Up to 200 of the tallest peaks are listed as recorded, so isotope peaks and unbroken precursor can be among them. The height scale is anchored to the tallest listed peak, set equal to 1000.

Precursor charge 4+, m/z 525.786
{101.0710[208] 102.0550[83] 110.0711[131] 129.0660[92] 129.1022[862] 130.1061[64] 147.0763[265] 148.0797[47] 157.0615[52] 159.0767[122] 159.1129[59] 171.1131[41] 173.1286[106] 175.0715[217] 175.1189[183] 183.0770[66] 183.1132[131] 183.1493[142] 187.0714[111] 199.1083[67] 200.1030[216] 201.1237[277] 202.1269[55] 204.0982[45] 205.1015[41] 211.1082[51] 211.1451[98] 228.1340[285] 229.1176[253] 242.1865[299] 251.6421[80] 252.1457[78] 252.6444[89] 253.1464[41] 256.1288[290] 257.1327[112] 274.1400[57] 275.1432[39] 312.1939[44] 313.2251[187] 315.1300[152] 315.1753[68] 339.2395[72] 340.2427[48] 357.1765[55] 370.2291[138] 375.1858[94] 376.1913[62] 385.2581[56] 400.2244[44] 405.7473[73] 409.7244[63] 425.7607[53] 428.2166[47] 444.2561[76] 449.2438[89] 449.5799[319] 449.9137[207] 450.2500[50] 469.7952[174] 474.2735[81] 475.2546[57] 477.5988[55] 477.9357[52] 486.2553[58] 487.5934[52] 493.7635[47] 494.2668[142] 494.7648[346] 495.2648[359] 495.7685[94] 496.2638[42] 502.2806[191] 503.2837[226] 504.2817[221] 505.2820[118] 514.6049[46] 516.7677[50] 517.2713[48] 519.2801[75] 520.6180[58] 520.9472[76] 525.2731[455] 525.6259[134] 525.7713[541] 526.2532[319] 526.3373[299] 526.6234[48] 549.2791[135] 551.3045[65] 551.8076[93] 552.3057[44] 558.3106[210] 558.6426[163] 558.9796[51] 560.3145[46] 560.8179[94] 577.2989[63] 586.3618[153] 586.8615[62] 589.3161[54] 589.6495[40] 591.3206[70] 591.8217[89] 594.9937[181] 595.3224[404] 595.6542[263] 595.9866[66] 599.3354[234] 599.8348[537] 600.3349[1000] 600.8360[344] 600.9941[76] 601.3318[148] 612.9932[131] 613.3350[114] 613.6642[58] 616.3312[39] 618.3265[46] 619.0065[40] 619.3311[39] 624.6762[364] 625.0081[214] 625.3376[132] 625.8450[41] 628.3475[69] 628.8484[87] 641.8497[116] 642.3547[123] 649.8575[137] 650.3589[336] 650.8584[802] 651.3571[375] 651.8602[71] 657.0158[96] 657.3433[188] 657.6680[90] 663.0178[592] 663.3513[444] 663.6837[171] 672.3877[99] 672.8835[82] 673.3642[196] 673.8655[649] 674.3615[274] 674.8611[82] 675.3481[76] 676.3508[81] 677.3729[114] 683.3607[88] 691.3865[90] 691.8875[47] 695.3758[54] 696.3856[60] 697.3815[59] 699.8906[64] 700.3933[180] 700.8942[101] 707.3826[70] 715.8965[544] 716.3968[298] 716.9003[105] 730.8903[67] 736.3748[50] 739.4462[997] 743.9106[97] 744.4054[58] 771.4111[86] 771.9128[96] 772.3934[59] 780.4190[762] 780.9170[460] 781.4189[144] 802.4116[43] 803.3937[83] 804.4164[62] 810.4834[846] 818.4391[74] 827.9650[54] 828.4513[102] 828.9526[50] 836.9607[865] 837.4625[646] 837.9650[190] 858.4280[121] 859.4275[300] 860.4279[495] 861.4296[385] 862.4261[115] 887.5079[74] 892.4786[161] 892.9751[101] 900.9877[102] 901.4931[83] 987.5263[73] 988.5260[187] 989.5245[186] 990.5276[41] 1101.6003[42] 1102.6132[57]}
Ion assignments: y1 at 175.1189 | y4 at 549.2791 | y5 at 677.3729 | y7 at 887.5079 | y7++ at 444.2561 | y9++ at 586.3618 | y11++ at 672.3877 | y12++ at 715.8965 | y12+++ at 477.5988 | y13++ at 780.4190 | y13+++ at 520.6180 | y14++ at 836.9607 | y14+++ at 558.3106 | y15++ at 900.9877 | y15+++ at 600.9941 | y16+++ at 624.6762 | y17+++ at 663.0178 | b2 at 229.1176 | b4 at 428.2166 | b13+++ at 475.2546 | y12-NH3++ at 707.3826 | y13-H2O++ at 771.4111 | y13-NH3++ at 771.9128 | y14-H2O++ at 827.9650 | y14-NH3++ at 828.4513 | y15-NH3++ at 892.4786 | b2-H2O at 211.1082 | b15-NH3++ at 818.4391 | a2 at 201.1237 | int(DAQ) at 315.1300 | int(KPI) at 339.2395 | Q immonium at 101.0710 | E immonium at 102.0550 | a2 M+1 at 202.1269 | y12+++ M+1 at 477.9357 | y14+++ M+1 at 558.6426 | y14+++ M+2 at 558.9796 | y9++ M+1 at 586.8615 | y15+++ M+1 at 601.3318 | y16+++ M+1 at 625.0081 | y16+++ M+2 at 625.3376 | y17+++ M+1 at 663.3513 | y17+++ M+2 at 663.6837 | y11++ M+1 at 672.8835 | y12++ M+1 at 716.3968 | y12++ M+2 at 716.9003 | y13++ M+1 at 780.9170 | y13++ M+2 at 781.4189 | y14-NH3++ M+1 at 828.9526 | y14++ M+1 at 837.4625 | y14++ M+2 at 837.9650 | y15-NH3++ M+1 at 892.9751 | y15++ M+1 at 901.4931
ID: IDAQLESGDRKPIKTWSR
Confidence in the match: 99%
PTMs: none; Theoretical neutral mass: 2099.1124 Da; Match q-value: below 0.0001; Protein: Small ribosomal subunit protein uS19 (rpsS, B2UMT6); Species: Akkermansia muciniphila
Likely also present: SSVTPLKGGAGNPVMR, charge 3, m/z 524.28; its peaks: b2 at 175.0715 | b3 at 274.1400 | b4 at 375.1858 | y4 at 502.2806 | y9 at 858.4280

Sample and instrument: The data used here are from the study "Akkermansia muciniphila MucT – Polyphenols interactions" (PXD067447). Sample source (organism): Akkermansia muciniphila ATCC BAA-835. Sample details: strain: MucT (ATCC BAA-835); material: cells; medium: basal medium; treatment: vehicle control; time: 12 h. The protease here was trypsin. The peptide ions were fragmented by HCD; the mass spectrometer was Orbitrap Exploris 480.